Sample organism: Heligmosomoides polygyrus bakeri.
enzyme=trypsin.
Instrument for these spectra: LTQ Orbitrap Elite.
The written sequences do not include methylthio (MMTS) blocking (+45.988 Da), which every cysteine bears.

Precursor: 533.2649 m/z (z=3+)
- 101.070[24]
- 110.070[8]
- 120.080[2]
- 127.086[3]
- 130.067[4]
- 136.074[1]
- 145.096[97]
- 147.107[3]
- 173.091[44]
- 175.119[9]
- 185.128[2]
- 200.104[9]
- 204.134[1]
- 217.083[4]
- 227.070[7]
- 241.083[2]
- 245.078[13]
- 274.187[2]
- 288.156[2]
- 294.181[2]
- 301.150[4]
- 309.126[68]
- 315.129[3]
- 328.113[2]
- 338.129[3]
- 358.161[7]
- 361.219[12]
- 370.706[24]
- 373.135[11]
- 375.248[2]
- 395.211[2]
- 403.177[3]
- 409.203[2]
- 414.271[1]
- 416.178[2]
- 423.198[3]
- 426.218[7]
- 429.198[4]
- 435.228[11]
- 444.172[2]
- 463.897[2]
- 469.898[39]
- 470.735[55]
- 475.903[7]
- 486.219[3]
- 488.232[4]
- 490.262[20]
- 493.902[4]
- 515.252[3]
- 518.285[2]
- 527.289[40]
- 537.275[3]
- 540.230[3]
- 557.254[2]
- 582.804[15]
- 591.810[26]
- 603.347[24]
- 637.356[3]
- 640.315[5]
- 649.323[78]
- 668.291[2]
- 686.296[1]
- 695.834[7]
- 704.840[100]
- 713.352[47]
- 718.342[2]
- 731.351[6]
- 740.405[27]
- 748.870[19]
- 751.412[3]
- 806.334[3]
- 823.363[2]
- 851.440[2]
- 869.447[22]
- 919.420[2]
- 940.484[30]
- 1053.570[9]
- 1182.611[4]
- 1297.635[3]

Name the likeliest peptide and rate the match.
{"TAQDELAEHLESVR": 0.99}

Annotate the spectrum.
704.840 -> y12-NH3(2+) | 145.096 -> a2 | 649.323 -> y11(2+) | 713.352 -> y12(2+) | 173.091 -> b2 | 527.289 -> y9(2+) | 940.484 -> y8 | 740.405 -> y6 | 591.810 -> y10(2+) | 101.070 -> imm Q | 603.347 -> y5 | 370.706 -> y6(2+) | 869.447 -> y7 | 490.262 -> y4 | 748.870 -> y13(2+) | 582.804 -> y10-H2O(2+) | 245.078 -> internal DE | 361.219 -> y3 | 435.228 -> y7(2+) | 373.135 -> internal QDE | 1053.570 -> y9 | 175.119 -> y1 | 200.104 -> internal AQ | 110.070 -> imm H | 426.218 -> y7-H2O(2+) | 475.903 -> y12(3+) | 358.161 -> internal DEL | 640.315 -> y11-H2O(2+) | 301.150 -> b3 | 1182.611 -> y10 | 429.198 -> internal DELA | 217.083 -> internal ES | 486.219 -> internal QDEL | 1297.635 -> y11 | 315.129 -> internal AQD | 416.178 -> b4 | 185.128 -> internal LA | 444.172 -> internal AQDE | 274.187 -> y2 | 851.440 -> y7-H2O | 518.285 -> y9-H2O(2+)